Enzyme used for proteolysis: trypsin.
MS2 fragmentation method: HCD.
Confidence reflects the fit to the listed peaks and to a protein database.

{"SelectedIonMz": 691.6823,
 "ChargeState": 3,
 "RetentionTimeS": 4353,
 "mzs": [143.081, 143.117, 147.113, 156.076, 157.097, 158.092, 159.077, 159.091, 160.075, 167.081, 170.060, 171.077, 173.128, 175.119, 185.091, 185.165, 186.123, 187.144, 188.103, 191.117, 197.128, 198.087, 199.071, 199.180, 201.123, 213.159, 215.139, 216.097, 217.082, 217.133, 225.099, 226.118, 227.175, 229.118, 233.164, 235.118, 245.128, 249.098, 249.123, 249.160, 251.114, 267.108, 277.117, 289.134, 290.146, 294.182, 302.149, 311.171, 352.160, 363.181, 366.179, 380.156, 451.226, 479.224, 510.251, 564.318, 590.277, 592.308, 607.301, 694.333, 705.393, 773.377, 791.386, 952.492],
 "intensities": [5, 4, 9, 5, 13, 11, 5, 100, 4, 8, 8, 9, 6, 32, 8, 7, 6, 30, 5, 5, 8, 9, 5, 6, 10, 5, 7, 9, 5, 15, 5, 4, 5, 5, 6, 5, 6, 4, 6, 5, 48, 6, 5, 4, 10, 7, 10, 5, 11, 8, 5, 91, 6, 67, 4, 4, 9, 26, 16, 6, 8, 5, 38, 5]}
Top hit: (+42.01)-AHEVILLDYWPSPFGMR, probability 99%
Molecular formula: C98H141N23O25S | Explained intensity: 74% | Bond coverage: 11 of 16 | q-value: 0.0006 | Measured neutral mass: 2072.025 Da | Order not fixed by the main ion series: A1-H2, L7-W10, G15-M16
Fragment ions: 175.119: y1+, 363.181: y3+, 510.251: y4+, 607.301: y5+, 694.333: y6+, 791.386: y7+, 251.114: b2+, 380.156: b3+, 479.224: b4+, 592.308: b5+, 705.393: b6+, 158.092: y1-NH3+, 289.134: y2-NH3+, 590.277: y5-NH3+, 773.377: y7-H2O+, 352.160: a3+, 451.226: a4+, 564.318: a5+, 157.097: internal PS-CO, 167.081: internal PS-H2O, 185.091: internal PS, 185.165: internal VI-CO, 199.180: internal IL-CO, 201.123: internal EV-CO, 213.159: internal VI, 217.133: internal PF-CO, 227.175: internal IL, 229.118: internal EV, 245.128: internal PF, 249.098: internal HE-H2O, 267.108: internal HE, 302.149: internal PFG, 366.179: internal HEV, 159.091: W immonium